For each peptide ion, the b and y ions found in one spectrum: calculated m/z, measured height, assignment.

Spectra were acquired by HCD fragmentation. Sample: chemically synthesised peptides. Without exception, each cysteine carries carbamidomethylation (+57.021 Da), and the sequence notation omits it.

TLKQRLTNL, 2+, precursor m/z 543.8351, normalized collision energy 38
- 132.1019 Th / 7 y1
- 215.1390 Th / 14 b2
- 246.1448 Th / 7 y2
- 314.2005 Th / 6 b5²⁺
- 347.1925 Th / 1 y3
- 370.7425 Th / 3 b6²⁺
- 421.2664 Th / 2 b7²⁺
- 436.7693 Th / 26 y7²⁺
- 471.2926 Th / 4 b4
- 478.2878 Th / 4 b8²⁺
- 493.3113 Th / 6 y8²⁺
- 616.3777 Th / 17 y5
- 627.3937 Th / 16 b5
- 740.4777 Th / 5 b6
- 744.4363 Th / 70 y6
- 841.5254 Th / 4 b7
- 872.5312 Th / 100 y7
- 955.5684 Th / 6 b8
- 985.6153 Th / 4 y8

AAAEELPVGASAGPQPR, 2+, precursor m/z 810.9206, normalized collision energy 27
- 143.0815 Th / 2 b2
- 214.1186 Th / 3 b3
- 272.1717 Th / 8 y2
- 343.1612 Th / 5 b4
- 400.2303 Th / 2 y3
- 472.2038 Th / 13 b5
- 497.2831 Th / 2 y4
- 518.7803 Th / 7 y11²⁺
- 554.3045 Th / 5 y5
- 575.3224 Th / 4 y12²⁺
- 585.2878 Th / 15 b6
- 625.3416 Th / 3 y6
- 712.3737 Th / 7 y7
- 781.4091 Th / 2 b8
- 783.4108 Th / 3 y8
- 840.4323 Th / 13 y9
- 909.4677 Th / 1 b10
- 939.5007 Th / 4 y10
- 1036.5535 Th / 100 y11
- 1149.6375 Th / 8 y12
- 1278.6801 Th / 5 y13

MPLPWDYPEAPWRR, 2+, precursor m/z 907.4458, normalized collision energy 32
- 175.1190 Th / 37 y1
- 229.1005 Th / 26 b2
- 342.1846 Th / 56 b3
- 456.2459 Th / 9 y7²⁺
- 537.7776 Th / 77 y8²⁺
- 614.3521 Th / 7 y4
- 685.3893 Th / 25 y5
- 736.8571 Th / 100 y11²⁺
- 740.3436 Th / 39 b6
- 793.3992 Th / 7 y12²⁺
- 841.9255 Th / 23 y13²⁺
- 903.4069 Th / 5 b7
- 911.4846 Th / 23 y7
- 1074.5480 Th / 74 y8
- 1129.5023 Th / 7 b9
- 1472.7069 Th / 19 y11

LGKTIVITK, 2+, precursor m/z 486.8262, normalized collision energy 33
- 147.1128 Th / 75 y1
- 171.1128 Th / 13 b2
- 248.1605 Th / 64 y2
- 299.2078 Th / 7 b3
- 361.2445 Th / 27 y3
- 400.2554 Th / 15 b4
- 401.7735 Th / 22 y7²⁺
- 430.2842 Th / 43 y8²⁺
- 460.3130 Th / 27 y4
- 513.3395 Th / 13 b5
- 573.3970 Th / 30 y5
- 612.4079 Th / 38 b6
- 674.4447 Th / 100 y6
- 725.4920 Th / 14 b7
- 802.5397 Th / 11 y7
- 859.5612 Th / 42 y8

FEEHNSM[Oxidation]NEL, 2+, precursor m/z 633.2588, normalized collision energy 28
- 132.1019 Th / 21 y1
- 261.1445 Th / 8 y2
- 277.1183 Th / 39 b2
- 372.6510 Th / 5 b6²⁺
- 375.1874 Th / 9 y3
- 406.1609 Th / 6 b3
- 446.1687 Th / 21 b7²⁺
- 503.1902 Th / 72 b8²⁺
- 522.2228 Th / 8 y4
- 543.2198 Th / 17 b4
- 567.7115 Th / 100 b9²⁺
- 609.2549 Th / 2 y5
- 657.2627 Th / 29 b5
- 723.2978 Th / 2 y6
- 744.2947 Th / 37 b6
- 860.3567 Th / 5 y7
- 891.3301 Th / 87 b7
- 989.3993 Th / 12 y8
- 1005.3730 Th / 81 b8
- 1118.4419 Th / 8 y9
- 1134.4156 Th / 40 b9

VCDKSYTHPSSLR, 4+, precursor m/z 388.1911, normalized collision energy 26
- 175.1190 Th / 8 y1
- 260.1064 Th / 3 b2
- 280.1635 Th / 56 y5²⁺
- 288.2030 Th / 1 y2
- 348.6930 Th / 3 y6²⁺
- 375.1333 Th / 1 b3
- 375.2350 Th / 9 y3
- 392.5438 Th / 2 y10³⁺
- 399.2169 Th / 5 y7²⁺
- 430.8861 Th / 6 y11³⁺
- 462.2671 Th / 23 y4
- 480.7485 Th / 5 y8²⁺
- 484.2296 Th / 100 y12³⁺
- 496.2187 Th / 1 b8²⁺
- 524.2645 Th / 17 y9²⁺
- 559.3198 Th / 66 y5
- 588.3120 Th / 6 y10²⁺
- 645.8255 Th / 3 y11²⁺
- 696.3787 Th / 3 y6
- 854.3713 Th / 1 b7

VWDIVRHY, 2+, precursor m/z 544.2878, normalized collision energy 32
- 182.0812 Th / 22 y1
- 286.1550 Th / 13 b2
- 319.1401 Th / 9 y2
- 344.2005 Th / 2 y5²⁺
- 401.1819 Th / 16 b3
- 401.7140 Th / 2 y6²⁺
- 475.2412 Th / 9 y3
- 494.7536 Th / 19 y7²⁺
- 574.3096 Th / 22 y4
- 687.3937 Th / 29 y5
- 769.4355 Th / 5 b6
- 802.4206 Th / 100 y6
- 988.4999 Th / 18 y7

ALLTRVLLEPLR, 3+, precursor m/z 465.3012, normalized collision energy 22
- 185.1284 Th / 13 b2
- 327.7185 Th / 1 b6²⁺
- 384.2605 Th / 2 b7²⁺
- 385.2558 Th / 8 y3
- 498.3217 Th / 1 y8²⁺
- 514.2984 Th / 4 y4
- 548.8455 Th / 18 y9²⁺
- 605.3875 Th / 100 y10²⁺
- 627.3824 Th / 6 y5
- 654.4297 Th / 3 b6
- 661.9296 Th / 4 y11²⁺
- 767.5138 Th / 3 b7

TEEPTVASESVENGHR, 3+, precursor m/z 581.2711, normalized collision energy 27
- 175.1190 Th / 3 y1
- 231.0975 Th / 56 b2
- 312.1779 Th / 1 y2
- 360.1401 Th / 16 b3
- 399.6963 Th / 3 y7²⁺
- 464.2176 Th / 1 y8²⁺
- 483.2422 Th / 7 y4
- 507.7336 Th / 7 y9²⁺
- 543.2521 Th / 19 y10²⁺
- 592.7864 Th / 9 y11²⁺
- 612.2849 Th / 13 y5
- 643.3102 Th / 10 y12²⁺
- 657.3090 Th / 2 b6
- 691.8366 Th / 100 y13²⁺
- 711.3533 Th / 6 y6
- 756.3578 Th / 32 y14²⁺
- 798.3853 Th / 13 y7
- 820.8792 Th / 3 y15²⁺
- 927.4279 Th / 6 y8
- 1014.4599 Th / 15 y9
- 1085.4971 Th / 14 y10
- 1184.5654 Th / 3 y11
- 1285.6132 Th / 1 y12

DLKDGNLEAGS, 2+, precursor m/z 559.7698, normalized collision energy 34
- 106.0499 Th / 70 y1
- 163.0713 Th / 100 y2
- 229.1183 Th / 25 b2
- 234.1084 Th / 26 y3
- 322.1559 Th / 6 b6²⁺
- 357.2133 Th / 9 b3
- 363.1510 Th / 6 y4
- 378.6980 Th / 14 b7²⁺
- 443.2193 Th / 16 b8²⁺
- 472.2402 Th / 20 b4
- 476.2351 Th / 2 y5
- 478.7378 Th / 2 b9²⁺
- 529.2617 Th / 9 b5
- 643.3046 Th / 84 b6
- 756.3887 Th / 68 b7
- 885.4312 Th / 46 b8
- 890.4214 Th / 23 y9
- 956.4683 Th / 13 b9
- 1013.4898 Th / 3 b10

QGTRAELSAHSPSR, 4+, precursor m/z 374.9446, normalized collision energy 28
- 175.1190 Th / 21 y1
- 180.1055 Th / 8 y3²⁺
- 222.1217 Th / 2 b4²⁺
- 223.6215 Th / 7 y4²⁺
- 262.1510 Th / 6 y2
- 292.1510 Th / 47 y5²⁺
- 327.6695 Th / 12 y6²⁺
- 351.1808 Th / 3 b10³⁺
- 359.2037 Th / 74 y3
- 371.1855 Th / 45 y7²⁺
- 404.2144 Th / 13 y11³⁺
- 422.2196 Th / 1 b8²⁺
- 427.7276 Th / 34 y8²⁺
- 437.8970 Th / 4 y12³⁺
- 443.2361 Th / 2 b4
- 446.2358 Th / 100 y4
- 456.9041 Th / 23 y13³⁺
- 492.2489 Th / 6 y9²⁺
- 527.7675 Th / 8 y10²⁺
- 569.7836 Th / 1 b11²⁺
- 583.2947 Th / 26 y5
- 654.3318 Th / 9 y6
- 741.3638 Th / 10 y7

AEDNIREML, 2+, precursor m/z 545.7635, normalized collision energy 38
- 132.1019 Th / 31 y1
- 201.0870 Th / 40 b2
- 263.1424 Th / 4 y2
- 316.1139 Th / 5 b3
- 430.1569 Th / 3 b4
- 543.2409 Th / 3 b5
- 548.2861 Th / 44 y4
- 661.3702 Th / 21 y5
- 699.3420 Th / 13 b6
- 775.4131 Th / 51 y6
- 828.3846 Th / 17 b7
- 890.4400 Th / 100 y7
- 1019.4826 Th / 11 y8

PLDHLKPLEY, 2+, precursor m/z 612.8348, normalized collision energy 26
- 182.0812 Th / 19 y1
- 211.1441 Th / 19 b2
- 311.1237 Th / 8 y2
- 326.1711 Th / 18 b3
- 401.2345 Th / 2 b7²⁺
- 424.2078 Th / 1 y3
- 450.2529 Th / 5 y7²⁺
- 457.7766 Th / 13 b8²⁺
- 463.2299 Th / 16 b4
- 507.7664 Th / 23 y8²⁺
- 521.2606 Th / 36 y4
- 522.2979 Th / 100 b9²⁺
- 564.3084 Th / 13 y9²⁺
- 576.3140 Th / 37 b5
- 649.3555 Th / 20 y5
- 704.4090 Th / 32 b6
- 762.4396 Th / 14 y6
- 801.4617 Th / 3 b7
- 899.4985 Th / 15 y7
- 914.5458 Th / 23 b8
- 1014.5255 Th / 26 y8
- 1043.5884 Th / 14 b9
- 1127.6095 Th / 5 y9